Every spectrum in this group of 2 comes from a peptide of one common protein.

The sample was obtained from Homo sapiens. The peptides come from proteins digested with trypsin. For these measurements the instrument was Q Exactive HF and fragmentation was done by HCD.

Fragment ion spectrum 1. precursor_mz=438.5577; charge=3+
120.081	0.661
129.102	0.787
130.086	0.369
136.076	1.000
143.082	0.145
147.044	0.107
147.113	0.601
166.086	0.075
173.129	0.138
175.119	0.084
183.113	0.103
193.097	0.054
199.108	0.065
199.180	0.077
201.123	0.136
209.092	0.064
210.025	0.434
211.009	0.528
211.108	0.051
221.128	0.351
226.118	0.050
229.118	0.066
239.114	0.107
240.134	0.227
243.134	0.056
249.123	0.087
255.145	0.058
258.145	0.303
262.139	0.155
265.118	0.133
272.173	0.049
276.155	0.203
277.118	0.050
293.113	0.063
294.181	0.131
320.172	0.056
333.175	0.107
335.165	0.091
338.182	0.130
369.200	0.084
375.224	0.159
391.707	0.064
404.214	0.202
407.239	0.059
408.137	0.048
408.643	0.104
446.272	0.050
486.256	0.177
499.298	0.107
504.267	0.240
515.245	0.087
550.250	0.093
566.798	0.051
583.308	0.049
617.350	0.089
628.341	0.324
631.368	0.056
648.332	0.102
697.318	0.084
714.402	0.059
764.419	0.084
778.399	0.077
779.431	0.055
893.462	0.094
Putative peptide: YEKEFLEVEK - high, 99%
Peak identities: 120.081: Imm-F, 129.102: y1-H2O, 130.086: y1-NH3, 136.076: Imm-Y, 147.113: y1, 201.123: int(EV-CO), 211.108: b3^2, 229.118: int(EV), 243.134: int(LE), 249.123: int(EF-CO), 258.145: y2-H2O, 265.118: a2, 276.155: y2, 277.118: int(EF), 293.113: b2, 375.224: y3, 486.256: y4-H2O, 504.267: y4, 550.250: b4, 566.798: y9-H2O^2, 617.350: y5, 697.318: b5, 764.419: y6, 893.462: y7

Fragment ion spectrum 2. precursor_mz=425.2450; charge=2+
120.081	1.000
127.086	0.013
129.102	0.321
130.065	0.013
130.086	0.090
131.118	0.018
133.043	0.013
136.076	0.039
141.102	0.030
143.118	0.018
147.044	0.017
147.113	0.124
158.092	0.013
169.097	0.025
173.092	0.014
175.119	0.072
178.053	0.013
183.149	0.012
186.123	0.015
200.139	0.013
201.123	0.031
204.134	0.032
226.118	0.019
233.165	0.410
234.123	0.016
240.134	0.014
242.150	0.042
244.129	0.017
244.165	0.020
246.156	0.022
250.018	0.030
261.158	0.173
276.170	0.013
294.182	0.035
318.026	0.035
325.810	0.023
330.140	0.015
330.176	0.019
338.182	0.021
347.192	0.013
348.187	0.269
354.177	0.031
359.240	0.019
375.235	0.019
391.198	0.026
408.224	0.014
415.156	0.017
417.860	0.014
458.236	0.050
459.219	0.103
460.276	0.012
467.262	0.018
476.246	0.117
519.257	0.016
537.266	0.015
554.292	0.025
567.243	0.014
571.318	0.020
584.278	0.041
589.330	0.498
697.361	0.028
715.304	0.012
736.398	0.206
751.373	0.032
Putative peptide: LFLQSGGK - high, 99%
Peak identities: 120.081: Imm-F, 129.102: y1-H2O, 130.086: y1-NH3, 147.113: y1, 186.123: y2-H2O, 204.134: y2, 233.165: a2, 242.150: int(LQ), 244.129: y3-NH3, 261.158: b2, 330.140: int(QSGG), 330.176: y4-H2O, 348.187: y4, 458.236: y5-H2O, 459.219: y5-NH3, 476.246: y5, 571.318: b5-H2O, 589.330: b5, 736.398: y7

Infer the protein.
Wee1-like protein kinase 2 (WEE2, P0C1S8).

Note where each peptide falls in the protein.
LFLQSGGK (166-173), YEKEFLEVEK (208-217).

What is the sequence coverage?
18 of 567 residues covered (3%).